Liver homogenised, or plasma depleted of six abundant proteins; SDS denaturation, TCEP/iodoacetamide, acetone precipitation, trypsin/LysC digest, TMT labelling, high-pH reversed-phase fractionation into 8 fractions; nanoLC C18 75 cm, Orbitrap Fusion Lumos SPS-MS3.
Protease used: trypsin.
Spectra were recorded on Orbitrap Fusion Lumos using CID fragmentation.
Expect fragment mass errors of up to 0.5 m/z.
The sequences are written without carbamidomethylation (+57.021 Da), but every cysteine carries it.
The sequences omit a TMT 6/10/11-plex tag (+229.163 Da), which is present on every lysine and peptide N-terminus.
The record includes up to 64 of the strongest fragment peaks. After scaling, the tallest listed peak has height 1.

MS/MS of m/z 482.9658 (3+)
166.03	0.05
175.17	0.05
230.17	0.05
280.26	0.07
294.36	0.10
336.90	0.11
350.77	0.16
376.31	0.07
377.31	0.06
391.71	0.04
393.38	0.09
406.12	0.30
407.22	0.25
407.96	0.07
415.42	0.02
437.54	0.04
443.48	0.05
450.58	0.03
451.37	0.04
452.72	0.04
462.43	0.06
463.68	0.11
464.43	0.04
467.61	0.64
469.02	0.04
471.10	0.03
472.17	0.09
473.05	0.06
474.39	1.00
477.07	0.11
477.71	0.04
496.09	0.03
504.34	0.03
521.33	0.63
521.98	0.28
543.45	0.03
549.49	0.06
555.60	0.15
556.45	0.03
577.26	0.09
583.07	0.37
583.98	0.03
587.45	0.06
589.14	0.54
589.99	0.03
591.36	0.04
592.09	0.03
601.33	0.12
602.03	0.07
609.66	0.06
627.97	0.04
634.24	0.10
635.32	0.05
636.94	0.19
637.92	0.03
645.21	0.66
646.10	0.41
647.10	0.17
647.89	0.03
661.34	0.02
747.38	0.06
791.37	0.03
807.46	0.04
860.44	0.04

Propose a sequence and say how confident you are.
KLILDCAR
Probability: 99%

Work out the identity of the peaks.
mz,ion
175.17,y1
294.36,b1^2
350.77,b2^2
406.12,y3
463.68,b4^2
477.07,prec-18^3
521.33,b5^2 or y4
587.45,b1
601.33,b6^2
634.24,y5
635.32,y5 13C
636.94,b7^2
747.38,y6
860.44,y7

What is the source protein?
Transketolase (Tkt, P50137), residues 543 to 550.

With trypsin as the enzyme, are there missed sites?
Number missed: 1, directly after K1.

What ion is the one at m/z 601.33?
Assignment for m/z 601.33: b6^2, i.e. the first 6 residues (KLILDC), charge 2+.

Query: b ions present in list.
b1, b2, b4, b6 and b7.